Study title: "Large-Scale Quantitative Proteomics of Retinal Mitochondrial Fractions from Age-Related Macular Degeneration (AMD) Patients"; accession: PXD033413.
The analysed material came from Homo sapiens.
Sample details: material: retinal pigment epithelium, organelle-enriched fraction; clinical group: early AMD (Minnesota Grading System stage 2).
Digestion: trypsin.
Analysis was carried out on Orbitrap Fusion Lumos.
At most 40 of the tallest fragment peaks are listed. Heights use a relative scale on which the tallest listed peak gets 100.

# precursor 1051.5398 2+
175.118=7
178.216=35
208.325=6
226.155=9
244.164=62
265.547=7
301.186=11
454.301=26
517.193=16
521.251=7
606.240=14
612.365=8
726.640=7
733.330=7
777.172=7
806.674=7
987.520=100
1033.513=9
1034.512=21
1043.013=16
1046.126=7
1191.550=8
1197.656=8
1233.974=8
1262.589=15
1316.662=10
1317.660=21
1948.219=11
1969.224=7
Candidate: KAIGGEFSDTNAAVEGTPLPK
ID confidence: 90%
Mods: none | Elemental formula: C92H148N24O32 | Monoisotopic mass: 2101.0691 Da | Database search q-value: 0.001 | Species: Homo sapiens
Matched peaks: y2-H2O 226.155, y2 244.164, y4 454.301, y6 612.365, precursor-NH3(2+) 1043.013, b12 1191.550, y12 1197.656, b13 1262.589